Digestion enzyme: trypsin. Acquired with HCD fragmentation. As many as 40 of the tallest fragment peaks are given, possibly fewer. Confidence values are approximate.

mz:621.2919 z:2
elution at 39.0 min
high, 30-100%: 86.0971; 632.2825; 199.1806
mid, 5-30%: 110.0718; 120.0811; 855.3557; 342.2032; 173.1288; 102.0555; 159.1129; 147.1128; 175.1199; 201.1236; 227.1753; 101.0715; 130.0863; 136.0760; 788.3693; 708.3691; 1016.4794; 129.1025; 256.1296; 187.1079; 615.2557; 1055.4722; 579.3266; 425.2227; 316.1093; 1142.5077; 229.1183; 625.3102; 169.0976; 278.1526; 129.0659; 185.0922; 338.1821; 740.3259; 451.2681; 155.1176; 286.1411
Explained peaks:
L/I immonium: 86.0971
F immonium: 120.0811
y7: 855.3557
int. SI-CO: 173.1288
E immonium: 102.0555
a2: 159.1129
y1: 147.1128
int. SI: 201.1236
y1-NH3: 130.0863
y1-H2O: 129.1025
b3-H2O: 256.1296
b2: 187.1079
y9: 1055.4722
y3: 425.2227
y10: 1142.5077
int. ID: 229.1183
b2-H2O: 169.0976
y2: 278.1526
y6: 740.3259
Leading candidate: VSSIDDAEFMK
Match probability: 0.99
Modifications: none | Monoisotopic mass: 1240.5646 Da | Intensity explained: 52% | Cleavages seen: 7 of 10 | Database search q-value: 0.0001 | Observed mass: 1240.569 Da | Order not fixed by the main ion series: S3-I4, D6-E8
Likely interfering peptide: LIDIGVPC[Carbamidomethyl]NNK (2+, m/z 621.83): b2 227.1753, b3 342.2032, y5 632.2825, y7 788.3693, y9 1016.4794